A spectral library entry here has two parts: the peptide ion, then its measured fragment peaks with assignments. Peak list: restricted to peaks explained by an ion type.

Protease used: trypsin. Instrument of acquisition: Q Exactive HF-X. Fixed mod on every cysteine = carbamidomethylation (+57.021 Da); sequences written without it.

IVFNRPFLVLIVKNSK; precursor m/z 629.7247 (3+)
mz 120.081 | intensity 54 | ion imm F
mz 129.102 | intensity 100 | ion y1-H2O
mz 130.086 | intensity 28 | ion y1-NH3
mz 147.113 | intensity 51 | ion y1
mz 185.165 | intensity 76 | ion a2
mz 213.160 | intensity 30 | ion b2
mz 216.134 | intensity 18 | ion y2-H2O
mz 234.145 | intensity 82 | ion y2
mz 348.187 | intensity 24 | ion y3
mz 476.282 | intensity 20 | ion y4
mz 575.351 | intensity 25 | ion y5
mz 688.436 | intensity 25 | ion y6
mz 801.527 | intensity 16 | ion y7
mz 838.006 | intensity 65 | ion y14^2+
mz 874.494 | intensity 27 | ion b7
mz 887.543 | intensity 18 | ion y15^2+
mz 888.042 | intensity 21 | ion y15^2+ 13C
mz 987.577 | intensity 32 | ion b8
mz 1086.648 | intensity 25 | ion b9
mz 1199.730 | intensity 19 | ion b10
Confidence: secure, 99%

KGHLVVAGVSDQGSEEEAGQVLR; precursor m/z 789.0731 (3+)
mz 101.071 | intensity 13 | ion imm Q
mz 110.071 | intensity 12 | ion imm H
mz 175.119 | intensity 37 | ion y1
mz 203.066 | intensity 16 | ion internal-SD
mz 244.093 | intensity 14 | ion internal-DQ
mz 288.202 | intensity 27 | ion y2
mz 331.124 | intensity 10 | ion internal-SDQ
mz 381.734 | intensity 11 | ion b8^2+
mz 387.271 | intensity 24 | ion y3
mz 431.269 | intensity 15 | ion b9^2+
mz 436.265 | intensity 15 | ion b4
mz 507.340 | intensity 9 | ion a5
mz 515.330 | intensity 13 | ion y4
mz 523.293 | intensity 15 | ion b11-H2O^2+
mz 532.298 | intensity 14 | ion b11^2+
mz 535.334 | intensity 32 | ion b5
mz 572.350 | intensity 83 | ion y5
mz 596.326 | intensity 10 | ion b12^2+
mz 624.839 | intensity 12 | ion b13^2+
mz 634.402 | intensity 32 | ion b6
mz 643.387 | intensity 88 | ion y6
mz 705.439 | intensity 28 | ion b7
mz 762.461 | intensity 32 | ion b8
mz 772.429 | intensity 71 | ion y7
mz 861.529 | intensity 66 | ion b9
mz 901.471 | intensity 73 | ion y8
mz 948.557 | intensity 20 | ion b10
mz 1012.504 | intensity 12 | ion y9-H2O
mz 1030.512 | intensity 48 | ion y9
mz 1063.584 | intensity 29 | ion b11
mz 1117.543 | intensity 46 | ion y10
mz 1156.560 | intensity 14 | ion y11-H2O
mz 1174.567 | intensity 100 | ion y11
mz 1191.647 | intensity 20 | ion b12
mz 1285.609 | intensity 11 | ion y12-NH3
Confidence: secure, 99%

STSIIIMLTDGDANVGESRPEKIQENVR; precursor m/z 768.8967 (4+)
mz 104.053 | intensity 12 | ion imm M
mz 171.076 | intensity 15 | ion b2-H2O
mz 173.128 | intensity 17 | ion internal-SI-CO
mz 175.119 | intensity 12 | ion y1
mz 189.087 | intensity 19 | ion b2
mz 199.180 | intensity 23 | ion internal-II-CO
mz 201.123 | intensity 18 | ion internal-SI
mz 217.137 | intensity 69 | ion internal-IM-CO
mz 227.175 | intensity 27 | ion internal-II
mz 245.132 | intensity 41 | ion internal-IM
mz 258.108 | intensity 54 | ion b3-H2O
mz 276.119 | intensity 13 | ion b3
mz 314.207 | intensity 16 | ion internal-SII
mz 358.216 | intensity 15 | ion internal-IIM
mz 371.192 | intensity 52 | ion b4-H2O
mz 389.203 | intensity 28 | ion b4
mz 484.277 | intensity 17 | ion b5-H2O
mz 502.287 | intensity 18 | ion b5
mz 678.373 | intensity 27 | ion y11^2+
mz 738.696 | intensity 15 | ion y20^3+
mz 771.405 | intensity 93 | ion y13^2+
mz 820.939 | intensity 35 | ion y14^2+
mz 877.961 | intensity 38 | ion y15^2+
mz 913.479 | intensity 59 | ion y16^2+
mz 970.993 | intensity 18 | ion y17^2+
mz 999.503 | intensity 78 | ion y18^2+
mz 1057.017 | intensity 70 | ion y19^2+
mz 1107.541 | intensity 100 | ion y20^2+
mz 1164.083 | intensity 45 | ion y21^2+
mz 1229.605 | intensity 22 | ion y22^2+
Confidence: secure, 99%